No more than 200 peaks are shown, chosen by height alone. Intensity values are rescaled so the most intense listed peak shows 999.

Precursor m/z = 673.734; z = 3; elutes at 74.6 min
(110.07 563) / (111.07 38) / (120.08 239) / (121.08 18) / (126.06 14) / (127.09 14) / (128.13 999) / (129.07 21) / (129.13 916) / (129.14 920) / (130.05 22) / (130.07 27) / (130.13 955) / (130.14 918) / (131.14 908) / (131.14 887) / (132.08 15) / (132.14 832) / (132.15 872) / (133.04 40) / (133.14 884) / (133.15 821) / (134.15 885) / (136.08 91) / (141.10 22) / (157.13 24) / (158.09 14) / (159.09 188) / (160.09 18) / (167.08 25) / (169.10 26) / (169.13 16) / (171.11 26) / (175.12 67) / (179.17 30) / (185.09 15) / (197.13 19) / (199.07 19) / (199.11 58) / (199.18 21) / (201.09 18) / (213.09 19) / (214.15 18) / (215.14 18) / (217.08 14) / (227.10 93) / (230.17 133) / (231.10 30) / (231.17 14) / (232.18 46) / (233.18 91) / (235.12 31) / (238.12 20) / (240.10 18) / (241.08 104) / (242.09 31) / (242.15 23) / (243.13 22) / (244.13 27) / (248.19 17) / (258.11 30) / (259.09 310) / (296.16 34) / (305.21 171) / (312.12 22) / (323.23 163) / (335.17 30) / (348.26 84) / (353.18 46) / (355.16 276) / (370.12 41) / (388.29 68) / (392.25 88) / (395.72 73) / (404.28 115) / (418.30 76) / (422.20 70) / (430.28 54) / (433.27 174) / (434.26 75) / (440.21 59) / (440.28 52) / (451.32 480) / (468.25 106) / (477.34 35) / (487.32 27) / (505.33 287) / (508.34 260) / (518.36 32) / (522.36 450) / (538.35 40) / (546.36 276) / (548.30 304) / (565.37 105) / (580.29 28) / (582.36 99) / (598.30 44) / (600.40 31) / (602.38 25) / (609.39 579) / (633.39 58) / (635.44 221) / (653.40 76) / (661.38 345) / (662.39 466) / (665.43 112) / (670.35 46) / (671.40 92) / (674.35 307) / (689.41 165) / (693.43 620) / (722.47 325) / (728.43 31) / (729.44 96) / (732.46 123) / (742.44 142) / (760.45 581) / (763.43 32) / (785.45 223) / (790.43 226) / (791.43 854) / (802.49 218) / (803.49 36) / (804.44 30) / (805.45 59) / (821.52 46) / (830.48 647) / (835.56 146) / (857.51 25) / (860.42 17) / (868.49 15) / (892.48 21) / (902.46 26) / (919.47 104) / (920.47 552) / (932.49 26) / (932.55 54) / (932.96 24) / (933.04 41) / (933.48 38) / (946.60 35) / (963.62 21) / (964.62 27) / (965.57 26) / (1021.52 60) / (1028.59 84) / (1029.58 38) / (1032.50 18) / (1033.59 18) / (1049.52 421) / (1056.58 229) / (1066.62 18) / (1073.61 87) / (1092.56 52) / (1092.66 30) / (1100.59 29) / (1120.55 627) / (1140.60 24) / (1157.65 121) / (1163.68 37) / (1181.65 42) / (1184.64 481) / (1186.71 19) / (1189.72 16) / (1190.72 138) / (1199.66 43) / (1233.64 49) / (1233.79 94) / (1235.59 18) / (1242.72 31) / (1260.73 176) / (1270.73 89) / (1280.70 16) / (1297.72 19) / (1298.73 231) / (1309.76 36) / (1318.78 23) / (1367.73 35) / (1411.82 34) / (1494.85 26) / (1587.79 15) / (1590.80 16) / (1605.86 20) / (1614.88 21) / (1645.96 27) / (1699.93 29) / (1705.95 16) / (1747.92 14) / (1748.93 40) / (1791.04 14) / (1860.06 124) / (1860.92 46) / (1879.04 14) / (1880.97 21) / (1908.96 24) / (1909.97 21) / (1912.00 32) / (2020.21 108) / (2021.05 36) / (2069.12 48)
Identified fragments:
451.32  y1
508.34  y2
609.39  y3
722.47  y4
835.56  y5
963.62  y6
1092.66  y7
1189.72  y8
433.27  b1
546.36  b2
693.43  b3
830.48  b4
1056.58  b6
1184.64  b7
1297.72  b8
946.60  y6-NH3
785.45  y11-NH3++
1280.70  b8-NH3
518.36  a2
665.43  a3
802.49  a4
1028.59  a6
355.16  int PEQ
468.25  int PEQL
110.07  H immonium
120.08  F immonium
305.21  cleaved tag
128.13  reporter
129.13  reporter
129.14  reporter
130.13  reporter
130.14  reporter
131.14  reporter
131.14  reporter
132.14  reporter
132.15  reporter
133.14  reporter
133.15  reporter
134.15  reporter
111.07  H immonium M+1
121.08  F immonium M+1
803.49  a4 M+1
1029.58  a6 M+1
Plausible peptides:
- [TMTpro]-QLFHPEQLITGK[TMTpro]: 99%
Share of listed intensity explained: 57% | Bonds covered: 11 of 11 | Residues the ladder does not order: none

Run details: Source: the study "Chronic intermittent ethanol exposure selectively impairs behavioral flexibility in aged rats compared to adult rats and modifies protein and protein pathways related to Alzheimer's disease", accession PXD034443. In terms of species, the sample is from Rattus norvegicus. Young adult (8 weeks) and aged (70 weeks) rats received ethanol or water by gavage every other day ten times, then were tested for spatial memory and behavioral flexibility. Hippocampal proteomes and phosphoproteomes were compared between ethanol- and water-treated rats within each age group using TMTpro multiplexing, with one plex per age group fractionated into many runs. Sample details: material: hippocampus; time: aged (70 weeks old at start); tmt mix: ethanol gavage and water gavage rats; fraction: 14. Peptides were produced with trypsin as the protease. Spectra were acquired on Q Exactive HF.